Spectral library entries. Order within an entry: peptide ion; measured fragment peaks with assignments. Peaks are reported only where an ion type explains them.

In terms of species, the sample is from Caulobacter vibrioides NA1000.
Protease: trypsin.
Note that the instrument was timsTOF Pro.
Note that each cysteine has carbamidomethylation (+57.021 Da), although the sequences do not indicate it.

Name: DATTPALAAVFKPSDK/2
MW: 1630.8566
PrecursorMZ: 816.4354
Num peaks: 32
260.123 52 a3
270.107 71 b3-18
288.120 100 b3
349.173 24 y3
353.219 36 int PALA
371.155 537 b4-18
383.227 21 int TPAL
389.169 21 b4
424.259 51 int PALAA
428.215 29 y4-18
446.223 277 y4
523.321 66 int PALAAV
538.313 45 y10(2+)
539.248 62 b6-18
557.256 102 b6
573.830 42 y11(2+)
574.321 128 y5
652.330 80 b7-18
670.335 40 b7
721.387 201 y6
723.367 58 b8-18
812.417 53 b9
820.454 118 y7
891.489 129 y8
893.465 20 b10-18
962.532 267 y9
1075.619 85 y10
1146.646 67 y11
1243.703 919 y12
1344.758 161 y13
1445.801 140 y14
1631.862 999 parent
Match probability: 0.99

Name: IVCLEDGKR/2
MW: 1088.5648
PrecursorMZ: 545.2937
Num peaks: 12
343.206 39 y3-17
360.232 86 y3
373.194 58 b3
403.163 29 int CLE
430.210 29 y7-18(2+)
458.233 20 b8(2+)
475.261 84 y4
604.303 206 y5
717.385 209 y6
860.392 47 y7-17
877.419 999 y7
976.490 351 y8
Match probability: 0.90